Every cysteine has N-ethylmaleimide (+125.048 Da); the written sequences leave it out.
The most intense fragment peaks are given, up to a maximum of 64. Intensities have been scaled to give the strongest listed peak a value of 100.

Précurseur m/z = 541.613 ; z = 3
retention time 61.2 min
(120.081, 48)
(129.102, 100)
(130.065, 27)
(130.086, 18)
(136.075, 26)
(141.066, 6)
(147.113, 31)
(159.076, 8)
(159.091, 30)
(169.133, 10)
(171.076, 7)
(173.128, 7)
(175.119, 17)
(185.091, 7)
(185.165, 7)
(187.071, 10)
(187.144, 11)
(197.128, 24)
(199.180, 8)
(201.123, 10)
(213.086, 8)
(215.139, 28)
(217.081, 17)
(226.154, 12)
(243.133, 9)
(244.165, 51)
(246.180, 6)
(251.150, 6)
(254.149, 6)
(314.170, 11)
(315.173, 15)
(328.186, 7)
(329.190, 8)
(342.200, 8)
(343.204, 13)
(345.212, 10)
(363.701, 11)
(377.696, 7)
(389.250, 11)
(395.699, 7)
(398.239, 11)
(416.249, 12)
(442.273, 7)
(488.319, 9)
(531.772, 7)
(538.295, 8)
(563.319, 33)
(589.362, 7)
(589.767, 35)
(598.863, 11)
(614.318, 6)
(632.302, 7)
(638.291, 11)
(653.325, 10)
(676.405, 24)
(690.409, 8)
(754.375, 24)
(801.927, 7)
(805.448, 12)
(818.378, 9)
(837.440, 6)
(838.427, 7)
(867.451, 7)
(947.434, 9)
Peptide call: M(ox)GKLEGWELFATPK
Confidence: 99%
Next best: none in contention
Calculated mass: 1621.8174 Da
Matched intensity: 45%
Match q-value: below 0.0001
Species: Rattus norvegicus
Observed mass: 1621.817 Da
Order not shown by the fragments: M1-G6
Annotation: 120.081 -> F immonium; 129.102 -> y1-H2O; 130.086 -> y1-NH3; 141.066 -> b2-CH4SO; 147.113 -> y1; 159.091 -> W immonium; 226.154 -> y2-H2O; 244.165 -> y2; 328.186 -> y3-NH3; 345.212 -> y3; 398.239 -> y4-H2O; 416.249 -> y4; 563.319 -> y5; 632.302 -> b6; 676.405 -> y6; 805.448 -> y7; 818.378 -> b7; 947.434 -> b8

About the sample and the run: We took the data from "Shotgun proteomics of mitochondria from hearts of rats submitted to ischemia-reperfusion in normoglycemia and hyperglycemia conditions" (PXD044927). Species: Rattus norvegicus. Sample details: material: cardiac mitochondria; treatment: ex vivo ischemia-reperfusion; medium: hyperglycemic Krebs-Henseleit buffer. Cleaved with trypsin. Spectra from Q Exactive HF.